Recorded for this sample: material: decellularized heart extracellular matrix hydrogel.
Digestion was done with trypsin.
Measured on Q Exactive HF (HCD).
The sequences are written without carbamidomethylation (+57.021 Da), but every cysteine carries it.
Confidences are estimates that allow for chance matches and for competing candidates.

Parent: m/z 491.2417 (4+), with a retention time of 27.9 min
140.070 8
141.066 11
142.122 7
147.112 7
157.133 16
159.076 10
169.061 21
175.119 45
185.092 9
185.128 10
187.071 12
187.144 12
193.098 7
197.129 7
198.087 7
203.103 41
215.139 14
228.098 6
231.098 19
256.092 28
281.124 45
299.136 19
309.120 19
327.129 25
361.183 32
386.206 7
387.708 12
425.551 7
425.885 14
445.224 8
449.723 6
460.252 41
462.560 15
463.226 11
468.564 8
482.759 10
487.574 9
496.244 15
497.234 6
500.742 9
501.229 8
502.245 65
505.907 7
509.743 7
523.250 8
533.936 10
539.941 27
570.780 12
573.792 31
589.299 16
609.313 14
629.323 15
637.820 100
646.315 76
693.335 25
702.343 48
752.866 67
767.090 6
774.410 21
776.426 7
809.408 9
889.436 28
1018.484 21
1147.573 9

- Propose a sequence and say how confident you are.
  EGSALTEGAKEDKGEVADR (prob. 99%)

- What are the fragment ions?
  internal AL-CO (157.133); a2 (159.076); b2-H2O (169.061); y1 (175.119); internal AL (185.128); b2 (187.071); internal LT-CO (187.144); internal LT-H2O (197.129); internal TE-CO (203.103); internal LT (215.139); internal TE (231.098); b3-H2O (256.092); b4-H2O (327.129); y3 (361.183); internal EGAK (386.206); y7^2+ (387.708); y12^3+ (425.551); y8^2+ (445.224); y4 (460.252); y13^3+ (468.564); y9-H2O^2+ (500.742); y9-NH3^2+ (501.229); y14^3+ (502.245); y9^2+ (509.743); y15^3+ (539.941); y10^2+ (573.792); y5 (589.299); y11^2+ (609.313); y12^2+ (637.820); y6 (646.315); y13-H2O^2+ (693.335); y13^2+ (702.343); y14^2+ (752.866); y7 (774.410); y15^2+ (809.408); y8 (889.436); y9 (1018.484)